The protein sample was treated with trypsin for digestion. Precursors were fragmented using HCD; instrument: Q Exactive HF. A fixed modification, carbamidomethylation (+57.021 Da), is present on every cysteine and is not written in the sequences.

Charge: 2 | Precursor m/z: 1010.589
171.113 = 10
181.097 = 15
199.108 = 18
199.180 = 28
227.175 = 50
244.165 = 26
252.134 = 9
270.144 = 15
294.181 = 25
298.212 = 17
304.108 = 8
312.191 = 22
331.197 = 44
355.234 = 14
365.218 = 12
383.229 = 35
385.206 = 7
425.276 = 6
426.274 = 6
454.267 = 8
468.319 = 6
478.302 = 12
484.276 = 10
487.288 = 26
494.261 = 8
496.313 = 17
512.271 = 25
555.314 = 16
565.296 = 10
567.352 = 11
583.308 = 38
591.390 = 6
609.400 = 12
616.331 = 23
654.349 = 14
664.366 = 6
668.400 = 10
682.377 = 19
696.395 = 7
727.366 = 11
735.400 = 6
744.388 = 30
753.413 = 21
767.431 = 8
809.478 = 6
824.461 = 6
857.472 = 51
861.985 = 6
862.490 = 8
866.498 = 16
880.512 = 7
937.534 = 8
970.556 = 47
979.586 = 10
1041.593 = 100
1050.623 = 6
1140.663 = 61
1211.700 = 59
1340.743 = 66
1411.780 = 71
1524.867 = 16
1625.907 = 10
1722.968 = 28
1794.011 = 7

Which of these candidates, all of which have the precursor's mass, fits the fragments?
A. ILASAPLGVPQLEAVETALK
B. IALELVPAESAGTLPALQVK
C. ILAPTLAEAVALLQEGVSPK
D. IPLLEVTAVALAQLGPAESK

C
Counting the matched b and y ions gives 5 for A, 3 for B, 25 for C and 0 for D.

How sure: 99%
Assigned peaks: {"171.113": "internal AV", "181.097": "internal PT-H2O", "199.108": "internal PT", "199.180": "a2", "227.175": "b2", "244.165": "y2", "252.134": "internal APT-H2O", "270.144": "internal APT", "294.181": "internal PTL-H2O", "298.212": "b3", "312.191": "internal PTL", "331.197": "y3", "355.234": "internal LLQ", "383.229": "internal LAPT", "385.206": "internal LAEA", "426.274": "internal ALLQ", "468.319": "a5", "478.302": "b5-H2O", "484.276": "internal LLQE", "487.288": "y5", "496.313": "b5", "512.271": "internal PTLAE", "583.308": "internal PTLAEA", "591.390": "b6-H2O", "609.400": "b6", "616.331": "y6", "727.366": "y7-NH3", "744.388": "y7", "809.478": "b8", "857.472": "y8", "861.985": "y17++", "862.490": "y17++ iso1", "880.512": "b9", "970.556": "y9", "979.586": "b10", "1041.593": "y10", "1050.623": "b11", "1140.663": "y11", "1211.700": "y12", "1340.743": "y13", "1411.780": "y14", "1524.867": "y15", "1625.907": "y16", "1722.968": "y17", "1794.011": "y18"}